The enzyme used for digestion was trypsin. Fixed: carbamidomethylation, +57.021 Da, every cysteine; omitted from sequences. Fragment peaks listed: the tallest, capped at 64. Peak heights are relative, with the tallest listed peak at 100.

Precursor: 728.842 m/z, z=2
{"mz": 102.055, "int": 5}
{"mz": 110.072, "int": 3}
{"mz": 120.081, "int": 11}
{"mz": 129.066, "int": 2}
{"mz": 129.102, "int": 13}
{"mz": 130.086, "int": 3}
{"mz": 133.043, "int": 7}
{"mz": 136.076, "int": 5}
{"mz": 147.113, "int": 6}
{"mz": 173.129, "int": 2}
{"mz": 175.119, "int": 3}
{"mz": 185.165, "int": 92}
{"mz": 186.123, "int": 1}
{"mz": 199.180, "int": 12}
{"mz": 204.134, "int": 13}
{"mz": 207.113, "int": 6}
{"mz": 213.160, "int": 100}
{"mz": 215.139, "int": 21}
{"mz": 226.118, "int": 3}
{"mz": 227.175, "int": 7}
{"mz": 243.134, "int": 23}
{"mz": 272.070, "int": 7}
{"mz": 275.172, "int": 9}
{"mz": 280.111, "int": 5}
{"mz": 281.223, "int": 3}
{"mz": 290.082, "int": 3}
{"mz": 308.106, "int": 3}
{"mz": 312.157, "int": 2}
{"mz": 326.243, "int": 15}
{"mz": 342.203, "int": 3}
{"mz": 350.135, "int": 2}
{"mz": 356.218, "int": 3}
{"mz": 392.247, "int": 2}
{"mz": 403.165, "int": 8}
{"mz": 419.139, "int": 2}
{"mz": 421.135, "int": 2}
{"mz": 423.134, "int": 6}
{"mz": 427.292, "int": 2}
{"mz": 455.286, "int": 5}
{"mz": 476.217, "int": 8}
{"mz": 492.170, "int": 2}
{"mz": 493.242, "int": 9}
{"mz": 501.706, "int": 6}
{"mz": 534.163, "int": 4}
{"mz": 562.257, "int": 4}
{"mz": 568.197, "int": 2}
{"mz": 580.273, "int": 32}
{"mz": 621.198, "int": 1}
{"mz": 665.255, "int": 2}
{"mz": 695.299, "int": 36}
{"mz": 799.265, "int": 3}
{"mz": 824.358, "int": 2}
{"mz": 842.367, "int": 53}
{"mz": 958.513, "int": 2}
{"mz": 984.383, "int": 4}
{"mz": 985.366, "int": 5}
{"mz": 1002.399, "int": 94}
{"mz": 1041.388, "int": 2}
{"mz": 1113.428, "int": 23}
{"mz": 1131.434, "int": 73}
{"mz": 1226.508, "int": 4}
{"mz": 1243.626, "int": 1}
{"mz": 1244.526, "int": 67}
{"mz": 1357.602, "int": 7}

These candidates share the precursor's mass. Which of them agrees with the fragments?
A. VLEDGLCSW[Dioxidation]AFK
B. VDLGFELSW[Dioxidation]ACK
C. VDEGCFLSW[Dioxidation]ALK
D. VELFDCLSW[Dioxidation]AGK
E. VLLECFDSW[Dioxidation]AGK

E.

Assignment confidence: 90%
Fragment assignments:
102.055  E immonium
120.081  F immonium
129.066  internal-AG
129.102  y1-H2O
130.086  y1-NH3
133.043  C(cam) immonium
147.113  y1
185.165  a2
186.123  y2-H2O
199.180  internal-LL-CO
204.134  y2
213.160  b2
215.139  internal-LE-CO
227.175  internal-LL
243.134  internal-LE
272.070  internal-EC-H2O
275.172  y3
280.111  internal-CF-CO
290.082  internal-EC
308.106  internal-CF
326.243  b3
350.135  internal-FDS
356.218  internal-LLE
403.165  internal-LEC
421.135  internal-DSW[Dioxidation]
423.134  internal-CFD
427.292  a4
455.286  b4
476.217  y4-NH3
492.170  internal-DSW[Dioxidation]A
493.242  y4
501.706  y8^2
562.257  y5-H2O
580.273  y5
695.299  y6
824.358  y7-H2O
842.367  y7
984.383  y8-H2O
985.366  y8-NH3
1002.399  y8
1113.428  y9-H2O
1131.434  y9
1226.508  y10-H2O
1244.526  y10
1357.602  y11